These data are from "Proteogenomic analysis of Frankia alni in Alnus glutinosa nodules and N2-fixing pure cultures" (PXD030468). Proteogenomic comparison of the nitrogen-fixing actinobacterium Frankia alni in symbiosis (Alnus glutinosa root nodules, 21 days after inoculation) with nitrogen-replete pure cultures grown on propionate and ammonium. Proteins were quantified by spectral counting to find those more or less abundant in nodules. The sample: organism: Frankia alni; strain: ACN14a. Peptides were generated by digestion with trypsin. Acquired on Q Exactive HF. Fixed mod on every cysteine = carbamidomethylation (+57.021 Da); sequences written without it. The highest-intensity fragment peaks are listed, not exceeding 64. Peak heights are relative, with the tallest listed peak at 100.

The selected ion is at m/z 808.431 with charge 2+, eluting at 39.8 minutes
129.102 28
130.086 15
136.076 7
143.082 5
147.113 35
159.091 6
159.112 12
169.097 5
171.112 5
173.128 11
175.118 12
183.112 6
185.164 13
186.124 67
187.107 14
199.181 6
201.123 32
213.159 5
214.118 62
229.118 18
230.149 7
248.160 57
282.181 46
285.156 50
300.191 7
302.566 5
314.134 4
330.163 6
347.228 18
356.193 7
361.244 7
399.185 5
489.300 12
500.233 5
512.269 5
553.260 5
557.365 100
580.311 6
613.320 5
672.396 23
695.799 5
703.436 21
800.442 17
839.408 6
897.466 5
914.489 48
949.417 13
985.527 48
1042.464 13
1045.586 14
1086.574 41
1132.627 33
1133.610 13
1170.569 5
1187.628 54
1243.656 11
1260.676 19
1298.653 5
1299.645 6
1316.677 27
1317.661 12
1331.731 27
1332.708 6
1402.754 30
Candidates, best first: {"LSVETTANQDPLVTK": "near certain, 99%"}
Chemical formula: C69H118N18O26
Matched intensity: 60%
Measured neutral mass: 1614.847 Da
Order not fixed by the main ion series: L1-S2, P11-L12
Peaks accounted for:
557.365  y5
248.160  y2
1187.628  y11
914.489  y8
985.527  y9
282.181  b3-H2O
1086.574  y10
147.113  y1
201.123  b2
129.102  y1-H2O
1316.677  y12
672.396  y6
229.118  internal VE
347.228  y3
800.442  y7
130.086  y1-NH3
187.107  internal SV
1042.464  b10-NH3
185.164  internal LV-CO
159.112  internal SV-CO
173.128  a2
230.149  y2-H2O
300.191  b3
330.163  internal VET
1299.645  y12-NH3
183.112  b2-H2O
1298.653  y12-H2O
613.320  b6-H2O
512.269  b5-H2O
169.097  internal SV-H2O
213.159  internal LV
897.466  y8-NH3